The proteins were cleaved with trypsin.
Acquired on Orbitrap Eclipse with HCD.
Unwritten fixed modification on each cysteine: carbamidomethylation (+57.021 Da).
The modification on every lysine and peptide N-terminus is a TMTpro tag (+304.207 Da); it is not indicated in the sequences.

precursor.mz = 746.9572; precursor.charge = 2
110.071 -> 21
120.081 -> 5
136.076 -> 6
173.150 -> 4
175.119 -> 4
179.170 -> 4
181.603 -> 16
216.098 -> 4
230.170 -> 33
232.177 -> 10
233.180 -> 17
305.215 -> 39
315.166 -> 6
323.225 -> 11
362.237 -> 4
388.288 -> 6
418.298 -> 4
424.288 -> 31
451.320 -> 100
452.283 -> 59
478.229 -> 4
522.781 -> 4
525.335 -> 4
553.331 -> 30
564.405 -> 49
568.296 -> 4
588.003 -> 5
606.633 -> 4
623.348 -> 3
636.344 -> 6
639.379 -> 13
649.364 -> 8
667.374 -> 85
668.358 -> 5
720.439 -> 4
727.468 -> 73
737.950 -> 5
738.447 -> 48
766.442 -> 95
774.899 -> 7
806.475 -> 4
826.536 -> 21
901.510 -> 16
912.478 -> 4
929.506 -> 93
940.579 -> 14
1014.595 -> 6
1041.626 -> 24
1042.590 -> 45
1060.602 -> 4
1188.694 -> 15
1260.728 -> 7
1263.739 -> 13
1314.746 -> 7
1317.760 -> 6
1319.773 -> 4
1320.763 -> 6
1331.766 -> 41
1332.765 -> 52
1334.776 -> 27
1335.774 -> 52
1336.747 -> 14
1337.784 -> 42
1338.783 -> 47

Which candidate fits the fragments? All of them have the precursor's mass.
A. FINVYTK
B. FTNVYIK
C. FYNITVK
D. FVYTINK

B, which is FTNVYIK. Matched b and y ion counts: 4 for A, 12 for B, 4 for C and 4 for D.

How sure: 99%
Peak labels: 120.081 = immonium F, 136.076 = immonium Y, 216.098 = internal TN, 305.215 = tag ion, 315.166 = internal TNV, 424.288 = a1, 451.320 = y1, 452.283 = b1, 478.229 = internal TNVY, 525.335 = a2, 553.331 = b2, 564.405 = y2, 639.379 = a3, 649.364 = b3-H2O, 667.374 = b3, 727.468 = y3, 737.950 = precursor-H2O++, 738.447 = precursor-NH3++, 766.442 = b4, 826.536 = y4, 901.510 = a5, 912.478 = b5-NH3, 929.506 = b5, 940.579 = y5, 1014.595 = a6, 1041.626 = y6, 1042.590 = b6